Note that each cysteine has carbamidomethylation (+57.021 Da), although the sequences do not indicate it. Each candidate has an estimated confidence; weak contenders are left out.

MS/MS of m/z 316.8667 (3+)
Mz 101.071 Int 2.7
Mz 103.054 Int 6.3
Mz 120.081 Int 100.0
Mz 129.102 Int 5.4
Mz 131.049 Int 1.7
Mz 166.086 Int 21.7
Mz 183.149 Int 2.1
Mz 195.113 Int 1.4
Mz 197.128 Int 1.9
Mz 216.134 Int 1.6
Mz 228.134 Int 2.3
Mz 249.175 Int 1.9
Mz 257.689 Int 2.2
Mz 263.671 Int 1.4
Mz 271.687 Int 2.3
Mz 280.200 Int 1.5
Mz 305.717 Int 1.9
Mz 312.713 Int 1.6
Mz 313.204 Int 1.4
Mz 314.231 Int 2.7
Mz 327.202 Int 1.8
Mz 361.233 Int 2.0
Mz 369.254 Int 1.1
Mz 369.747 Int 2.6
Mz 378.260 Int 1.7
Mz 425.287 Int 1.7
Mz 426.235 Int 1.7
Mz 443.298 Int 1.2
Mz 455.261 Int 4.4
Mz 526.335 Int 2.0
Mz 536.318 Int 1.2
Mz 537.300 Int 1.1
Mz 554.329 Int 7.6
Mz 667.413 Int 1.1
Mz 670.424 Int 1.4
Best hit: KSKVVQLF
Estimated confidence: 99%
Chemical formula: C45H77N11O11; Theoretical neutral mass: 947.5804 Da; Precursor error: -2.2 ppm; Share of listed intensity explained: 69%; Precursor neutral mass: 947.578 Da
Fragment matches: {"imm(Q)": 101.071, "imm(F)": 120.081, "y1": 166.086, "b2": 216.134, "internal VQ": 228.134, "b5^2": 271.687, "b3-NH3": 327.202, "b4-H2O": 425.287, "b4": 443.298, "b6": 670.424}

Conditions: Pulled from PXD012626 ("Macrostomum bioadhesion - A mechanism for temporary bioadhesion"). The analysed material came from Macrostomum lignano. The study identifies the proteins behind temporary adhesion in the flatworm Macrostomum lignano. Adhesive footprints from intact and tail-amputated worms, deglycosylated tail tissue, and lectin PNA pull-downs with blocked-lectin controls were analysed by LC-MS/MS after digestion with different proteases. Recorded for this sample: strain: DV1; material: adhesive footprints. The proteins had been digested by chymotrypsin. Fragmentation was carried out by HCD, with Q Exactive as the instrument.